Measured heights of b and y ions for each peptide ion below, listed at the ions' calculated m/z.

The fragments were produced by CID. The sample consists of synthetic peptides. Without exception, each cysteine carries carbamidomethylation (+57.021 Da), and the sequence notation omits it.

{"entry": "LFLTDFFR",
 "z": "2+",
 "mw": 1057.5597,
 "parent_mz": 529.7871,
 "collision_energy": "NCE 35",
 "data": {"175.119": [1, "y1"], "261.160": [38, "b2"], "322.187": [3, "y2"], "374.244": [11, "b3"], "399.711": [5, "y6²⁺"], "469.256": [6, "y3"], "473.245": [3, "y7²⁺"], "475.292": [6, "b4"], "584.283": [13, "y4"], "590.318": [4, "b5"], "685.330": [42, "y5"], "737.387": [1, "b6"], "798.414": [100, "y6"], "884.455": [2, "b7"], "945.483": [4, "y7"]}}

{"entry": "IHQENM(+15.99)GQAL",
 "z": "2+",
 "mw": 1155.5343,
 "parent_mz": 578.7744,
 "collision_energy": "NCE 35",
 "data": {"203.139": [9, "y2"], "251.150": [3, "b2"], "331.198": [1, "y3"], "379.209": [2, "b3"], "385.169": [1, "b6²⁺"], "388.219": [3, "y4"], "413.679": [2, "b7²⁺"], "477.709": [26, "b8²⁺"], "508.251": [5, "b4"], "513.227": [100, "b9²⁺"], "522.232": [1, "y9²⁺"], "535.254": [3, "y5"], "622.294": [4, "b5"], "649.297": [5, "y6"], "769.330": [8, "b6"], "778.340": [1, "y7"], "826.351": [3, "b7"], "906.399": [3, "y8"], "954.410": [29, "b8"], "1025.447": [3, "b9"], "1043.458": [1, "y9"]}}

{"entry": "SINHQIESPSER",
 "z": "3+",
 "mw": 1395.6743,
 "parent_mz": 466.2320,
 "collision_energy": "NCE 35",
 "data": {"175.119": [4, "y1"], "196.100": [1, "y3²⁺"], "201.123": [22, "b2"], "226.616": [1, "b4²⁺"], "244.627": [44, "y4²⁺"], "288.143": [39, "y5²⁺"], "290.646": [1, "b5²⁺"], "304.162": [2, "y2"], "347.188": [25, "b6²⁺"], "352.664": [6, "y6²⁺"], "391.194": [14, "y3"], "409.206": [4, "y7²⁺"], "411.709": [70, "b7²⁺"], "452.225": [2, "b4"], "455.225": [60, "b8²⁺"], "473.235": [1, "y8²⁺"], "488.246": [70, "y4"], "503.751": [4, "b9²⁺"], "541.765": [2, "y9²⁺"], "575.278": [100, "y5"], "580.284": [10, "b5"], "598.786": [83, "y10²⁺"], "611.789": [1, "b11²⁺"], "655.328": [1, "y11²⁺"], "693.368": [20, "b6"], "704.321": [33, "y6"], "817.405": [1, "y7"], "822.410": [17, "b7"], "909.442": [10, "b8"], "945.464": [1, "y8"]}}

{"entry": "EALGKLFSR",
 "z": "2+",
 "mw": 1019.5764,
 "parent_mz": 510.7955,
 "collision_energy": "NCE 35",
 "data": {"175.119": [4, "y1"], "201.087": [17, "b2"], "261.655": [1, "y4²⁺"], "262.151": [15, "y2"], "314.171": [4, "b3"], "325.703": [6, "y5²⁺"], "354.214": [17, "y6²⁺"], "371.193": [4, "b4"], "380.224": [1, "b7²⁺"], "409.219": [50, "y3"], "410.756": [100, "y7²⁺"], "423.740": [1, "b8²⁺"], "446.274": [48, "y8²⁺"], "499.287": [6, "b5"], "522.303": [96, "y4"], "612.372": [10, "b6"], "650.398": [23, "y5"], "707.420": [83, "y6"], "759.440": [3, "b7"], "820.504": [21, "y7"], "846.472": [3, "b8"], "891.541": [1, "y8"]}}

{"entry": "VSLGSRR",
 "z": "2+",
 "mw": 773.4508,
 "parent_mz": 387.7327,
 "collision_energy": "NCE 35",
 "data": {"175.119": [52, "y1"], "187.108": [23, "b2"], "238.140": [7, "y4²⁺"], "294.682": [68, "y5²⁺"], "300.192": [6, "b3"], "331.220": [100, "y2"], "338.198": [78, "y6²⁺"], "357.213": [6, "b4"], "418.252": [7, "y3"], "444.245": [2, "b5"], "475.274": [34, "y4"], "588.358": [21, "y5"], "600.346": [42, "b6"], "675.390": [13, "y6"]}}

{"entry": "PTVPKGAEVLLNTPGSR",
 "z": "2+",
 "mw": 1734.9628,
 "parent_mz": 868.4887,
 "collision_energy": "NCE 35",
 "data": {"262.151": [3, "y2"], "298.176": [8, "b3"], "319.172": [4, "y3"], "395.229": [4, "b4"], "416.225": [64, "y4"], "429.246": [4, "y8²⁺"], "440.250": [3, "b9²⁺"], "496.792": [6, "b10²⁺"], "517.273": [40, "y5"], "523.324": [11, "b5"], "543.301": [2, "y10²⁺"], "553.334": [6, "b11²⁺"], "578.820": [5, "y11²⁺"], "580.345": [12, "b6"], "607.330": [9, "y12²⁺"], "610.356": [8, "b12²⁺"], "631.316": [58, "y6"], "651.382": [26, "b7"], "660.880": [11, "b13²⁺"], "709.406": [32, "b14²⁺"], "737.917": [15, "b15²⁺"], "744.400": [69, "y7"], "780.425": [85, "b8"], "781.433": [34, "b16²⁺"], "819.962": [24, "y16²⁺"], "857.484": [97, "y8"], "879.493": [11, "b9"], "956.552": [55, "y9"], "992.578": [29, "b10"], "1085.595": [35, "y10"], "1105.662": [24, "b11"], "1156.632": [22, "y11"], "1213.654": [100, "y12"], "1219.704": [9, "b12"], "1320.752": [22, "b13"], "1341.749": [8, "y13"], "1438.801": [58, "y14"], "1474.826": [1, "b15"], "1537.870": [1, "y15"], "1561.858": [1, "b16"]}}

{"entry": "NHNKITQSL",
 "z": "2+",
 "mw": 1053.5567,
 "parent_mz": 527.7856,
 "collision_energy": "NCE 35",
 "data": {"219.134": [19, "y2"], "252.109": [69, "b2"], "347.193": [12, "y3"], "354.693": [2, "b6²⁺"], "366.152": [8, "b3"], "418.722": [27, "b7²⁺"], "448.240": [35, "y4"], "462.238": [60, "b8²⁺"], "470.764": [83, "y8²⁺"], "494.247": [11, "b4"], "561.324": [7, "y5"], "607.331": [23, "b5"], "689.419": [21, "y6"], "708.379": [18, "b6"], "803.462": [100, "y7"], "836.437": [20, "b7"], "923.469": [1, "b8"]}}

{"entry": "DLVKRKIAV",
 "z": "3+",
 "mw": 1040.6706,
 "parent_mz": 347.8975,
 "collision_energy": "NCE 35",
 "data": {"118.086": [2, "y1"], "189.123": [1, "y2"], "228.644": [1, "b4²⁺"], "229.118": [7, "b2"], "293.705": [1, "y5²⁺"], "302.207": [1, "y3"], "306.695": [1, "b5²⁺"], "328.187": [1, "b3"], "357.753": [13, "y6²⁺"], "370.742": [1, "b6²⁺"], "407.287": [100, "y7²⁺"], "427.285": [2, "b7²⁺"], "430.302": [1, "y4"], "456.282": [1, "b4"], "462.803": [30, "b8²⁺"], "463.829": [14, "y8²⁺"], "586.404": [1, "y5"], "612.383": [1, "b5"], "714.498": [1, "y6"], "740.478": [1, "b6"], "813.567": [1, "y7"]}}

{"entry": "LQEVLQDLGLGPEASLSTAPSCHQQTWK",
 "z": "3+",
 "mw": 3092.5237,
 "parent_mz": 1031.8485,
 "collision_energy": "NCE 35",
 "data": {"333.192": [1, "y2"], "371.193": [3, "b3"], "414.212": [1, "y6²⁺"], "434.240": [1, "y3"], "470.261": [3, "b4"], "494.227": [1, "y7²⁺"], "537.743": [1, "y8²⁺"], "562.298": [1, "y4"], "583.345": [4, "b5"], "586.269": [6, "y9²⁺"], "621.788": [2, "y10²⁺"], "672.312": [1, "y11²⁺"], "690.357": [1, "y5"], "711.404": [2, "b6"], "815.886": [3, "y14²⁺"], "826.430": [6, "b7"], "827.416": [2, "y6"], "851.404": [2, "y15²⁺"], "915.926": [1, "y16²⁺"], "939.515": [12, "b8"], "964.452": [25, "y17²⁺"], "987.447": [1, "y7"], "992.963": [100, "y18²⁺"], "996.536": [8, "b9"], "1049.505": [18, "y19²⁺"], "1074.479": [1, "y8"], "1078.016": [57, "y20²⁺"], "1109.620": [20, "b10"], "1134.557": [21, "y21²⁺"], "1166.642": [6, "b11"], "1171.531": [9, "y9"], "1192.071": [32, "y22²⁺"], "1242.568": [3, "y10"], "1256.100": [21, "y23²⁺"], "1263.694": [1, "b12"], "1266.624": [1, "b24²⁺"], "1330.653": [1, "b25²⁺"], "1343.616": [1, "y11"], "1381.177": [1, "b26²⁺"], "1392.737": [1, "b13"], "1430.648": [2, "y12"], "1463.774": [1, "b14"], "1474.216": [1, "b27²⁺"], "1490.727": [1, "y27²⁺"], "1543.732": [1, "y13"], "1630.764": [1, "y14"], "1663.890": [1, "b16"], "1701.801": [1, "y15"], "1750.922": [1, "b17"], "1851.970": [1, "b18"], "1923.007": [1, "b19"], "1984.918": [1, "y18"]}}